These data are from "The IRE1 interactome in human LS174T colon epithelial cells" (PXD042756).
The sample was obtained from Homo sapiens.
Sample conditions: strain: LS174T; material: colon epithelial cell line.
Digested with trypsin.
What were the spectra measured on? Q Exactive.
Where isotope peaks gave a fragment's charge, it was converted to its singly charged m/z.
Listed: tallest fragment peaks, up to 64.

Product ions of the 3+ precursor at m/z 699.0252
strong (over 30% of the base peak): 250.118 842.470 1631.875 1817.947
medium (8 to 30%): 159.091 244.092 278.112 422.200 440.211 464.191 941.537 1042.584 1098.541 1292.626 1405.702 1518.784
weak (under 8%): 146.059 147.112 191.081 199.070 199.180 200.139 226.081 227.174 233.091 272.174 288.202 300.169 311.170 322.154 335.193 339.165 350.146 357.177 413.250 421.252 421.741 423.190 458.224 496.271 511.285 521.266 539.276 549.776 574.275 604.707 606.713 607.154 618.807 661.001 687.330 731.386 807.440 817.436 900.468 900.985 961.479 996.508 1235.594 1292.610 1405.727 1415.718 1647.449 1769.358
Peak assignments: 147.112 = y1, 335.193 = y3, 731.386 = y7, 961.479 = y9, 1098.541 = y10, 549.776 = y10^2, 1235.594 = y11, 1292.626 = y12, 1405.702 = y13, 1518.784 = y14, 1631.875 = y15, 1817.947 = y16, 278.112 = b2, 464.191 = b3, 807.440 = y15-18^2, 900.468 = y16-18^2, 250.118 = a2, 199.180 = int(LL-28), 227.174 = int(LL), 272.174 = int(WL-28), 300.169 = int(WL), 322.154 = int(YW-28), 350.146 = int(YW), 413.250 = int(WLL), 421.252 = int(LIGH), 159.091 = Imm-W
Leading candidate: NYWLLIGHHETPLS[Formyl]ASTK
Match confidence: medium
Other possibilities: NYWLLIGHHETPLSAS[Formyl]TK, very low
Precursor neutral mass: 2094.054 Da